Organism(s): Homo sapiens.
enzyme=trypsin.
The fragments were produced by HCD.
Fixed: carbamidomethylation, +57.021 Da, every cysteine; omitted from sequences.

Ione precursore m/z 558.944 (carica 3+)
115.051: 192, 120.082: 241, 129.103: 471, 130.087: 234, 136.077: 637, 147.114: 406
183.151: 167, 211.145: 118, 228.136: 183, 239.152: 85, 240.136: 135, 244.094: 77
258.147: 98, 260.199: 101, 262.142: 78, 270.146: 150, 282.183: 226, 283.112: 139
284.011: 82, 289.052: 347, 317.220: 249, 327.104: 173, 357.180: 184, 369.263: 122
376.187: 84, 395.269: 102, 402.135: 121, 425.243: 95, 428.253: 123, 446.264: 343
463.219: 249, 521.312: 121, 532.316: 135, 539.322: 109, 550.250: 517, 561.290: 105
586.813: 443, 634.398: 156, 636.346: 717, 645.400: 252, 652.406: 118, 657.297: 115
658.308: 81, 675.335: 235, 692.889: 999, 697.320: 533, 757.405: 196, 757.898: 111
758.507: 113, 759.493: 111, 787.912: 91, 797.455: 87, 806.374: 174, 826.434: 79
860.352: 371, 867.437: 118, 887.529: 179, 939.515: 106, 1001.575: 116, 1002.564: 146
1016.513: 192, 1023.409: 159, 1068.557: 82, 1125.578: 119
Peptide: (+43.01)-SCLVRPLMNDEGLK
P(correct): 90%
Could also be: none in contention
Calculated monoisotopic mass: 1673.8229 Da; Matched intensity: 38%; Bond coverage: 11 of 13; Species: Homo sapiens; Neutral mass: 1673.810 Da
Marked peaks: 129.10 -> y1-H2O | 130.09 -> y1-NH3 | 147.11 -> y1 | 260.20 -> y2 | 317.22 -> y3 | 369.26 -> int. LVR | 428.25 -> y4-H2O | 446.26 -> y4 | 561.29 -> y5 | 586.81 -> y10^2+ | 636.35 -> y11^2+ | 658.31 -> y6-NH3 | 675.34 -> y6 | 692.89 -> y12^2+ | 806.37 -> y7 | 1016.51 -> y9